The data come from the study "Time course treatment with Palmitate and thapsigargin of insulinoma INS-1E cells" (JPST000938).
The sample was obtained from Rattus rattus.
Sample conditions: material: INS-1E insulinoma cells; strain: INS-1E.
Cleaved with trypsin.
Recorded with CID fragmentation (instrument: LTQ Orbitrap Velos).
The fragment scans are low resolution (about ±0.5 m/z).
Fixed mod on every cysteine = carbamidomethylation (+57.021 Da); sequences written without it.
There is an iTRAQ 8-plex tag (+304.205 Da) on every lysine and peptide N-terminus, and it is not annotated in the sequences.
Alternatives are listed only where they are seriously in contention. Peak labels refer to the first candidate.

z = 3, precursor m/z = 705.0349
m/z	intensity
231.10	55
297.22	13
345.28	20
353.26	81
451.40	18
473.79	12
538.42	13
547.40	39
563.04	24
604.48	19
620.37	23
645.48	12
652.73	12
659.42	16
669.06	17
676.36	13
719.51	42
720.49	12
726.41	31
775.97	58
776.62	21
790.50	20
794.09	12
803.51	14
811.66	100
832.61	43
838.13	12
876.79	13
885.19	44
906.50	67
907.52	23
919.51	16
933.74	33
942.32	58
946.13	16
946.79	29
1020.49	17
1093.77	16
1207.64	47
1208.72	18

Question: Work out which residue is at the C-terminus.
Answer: Aspartate, i.e. D.

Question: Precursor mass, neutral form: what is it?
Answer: With 1.00728 as the proton mass, (m/z − 1.00728) × 3 = 2112.083 Da.

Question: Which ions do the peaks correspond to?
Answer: 231.10: y2; 345.28: y3; 563.04: y5; 906.50: y8; 1020.49: y9; 620.37: b3; 719.51: b4; 832.61: b5; 946.79: b6; 1093.77: b7; 547.40: b7 2+; 1207.64: b8; 604.48: b8 2+; 652.73: b9 2+; 726.41: b10 2+; 775.97: b11 2+; 811.66: b12 2+; 885.19: b13 2+; 942.32: b14 2+; 720.49: b4 isotope; 907.52: y8 isotope; 1208.72: b8 isotope

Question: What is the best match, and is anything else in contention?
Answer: DSIVLNFNPFVAFNPD
Reliability: secure, 99%

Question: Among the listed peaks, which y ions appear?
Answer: y2, y3, y5, y8 and y9.

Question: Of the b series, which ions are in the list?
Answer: b3, b4, b5, b6, b7, b8, b9, b10, b11, b12, b13 and b14.

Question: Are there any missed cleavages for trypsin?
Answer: No missed cleavages.